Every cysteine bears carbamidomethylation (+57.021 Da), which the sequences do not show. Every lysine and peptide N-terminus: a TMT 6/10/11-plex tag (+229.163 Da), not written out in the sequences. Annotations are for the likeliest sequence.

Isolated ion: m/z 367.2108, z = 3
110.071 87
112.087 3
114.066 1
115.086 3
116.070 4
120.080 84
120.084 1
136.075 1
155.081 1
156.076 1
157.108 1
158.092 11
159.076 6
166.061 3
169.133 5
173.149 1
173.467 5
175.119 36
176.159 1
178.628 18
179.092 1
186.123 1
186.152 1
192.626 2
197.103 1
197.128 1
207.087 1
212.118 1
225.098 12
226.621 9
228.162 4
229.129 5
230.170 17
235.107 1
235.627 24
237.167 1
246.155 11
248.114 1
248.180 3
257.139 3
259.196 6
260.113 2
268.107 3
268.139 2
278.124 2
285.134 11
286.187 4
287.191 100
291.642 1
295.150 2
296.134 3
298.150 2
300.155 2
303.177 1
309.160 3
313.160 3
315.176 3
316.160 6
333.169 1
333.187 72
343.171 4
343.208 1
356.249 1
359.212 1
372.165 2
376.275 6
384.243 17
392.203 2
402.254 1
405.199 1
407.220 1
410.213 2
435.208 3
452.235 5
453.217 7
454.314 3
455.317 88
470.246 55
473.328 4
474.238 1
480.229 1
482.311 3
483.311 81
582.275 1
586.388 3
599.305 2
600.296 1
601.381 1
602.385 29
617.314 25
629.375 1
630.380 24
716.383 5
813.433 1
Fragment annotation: 175.12 (y1), 246.16 (y2), 333.19 (y3), 470.25 (y4), 235.63 (y4(2+)), 617.31 (y5), 309.16 (y5(2+)), 716.38 (y6), 813.43 (y7), 407.22 (y7(2+)), 287.19 (b1), 384.24 (b2), 483.31 (b3), 630.38 (b4), 157.11 (y1-18), 158.09 (y1-17), 229.13 (y2-17), 315.18 (y3-18), 316.16 (y3-17), 452.24 (y4-18), 453.22 (y4-17), 226.62 (y4-18(2+)), 599.31 (y5-18), 300.16 (y5-18(2+)), 259.20 (a1), 356.25 (a2), 455.32 (a3), 602.39 (a4), 159.08 (int. SA), 169.13 (int. PV-28), 197.10 (int. HS-28), 197.13 (int. PV), 207.09 (int. HS-18), 225.10 (int. HS), 257.14 (int. FH-28), 278.12 (int. HSA-18), 285.13 (int. FH), 296.13 (int. HSA), 372.17 (int. FHS), 110.07 (imm. H), 112.09 (imm. R-17), 120.08 (imm. F), 230.17 (tag ion)
Suggested sequence: GPVFHSAR (0.99)
PTMs: only the fixed ones
Chemical formula: C47[13C]4H79N14[15N]O12
Calculated monoisotopic mass: 1098.6137 Da
Precursor error: -2.9 ppm
Share of listed intensity explained: 88%
Backbone bonds with an ion: 7 of 7
Protein match: Uncharacterized protein (CTHT_0018590, G0S2V2)
Organism: Chaetomium thermophilum

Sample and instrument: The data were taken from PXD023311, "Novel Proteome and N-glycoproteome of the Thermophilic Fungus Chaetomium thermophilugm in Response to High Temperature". organism=Thermochaetoides thermophila. Sample conditions: strain: CGMCC 3.17990; material: mycelium; medium: CCM medium; time: 3 days growth; temperature: 30, 50 and 55 °C mixed in one TMT set; fraction: 6. Cleaved with trypsin. Fragmentation: HCD; instrument: Q Exactive Plus.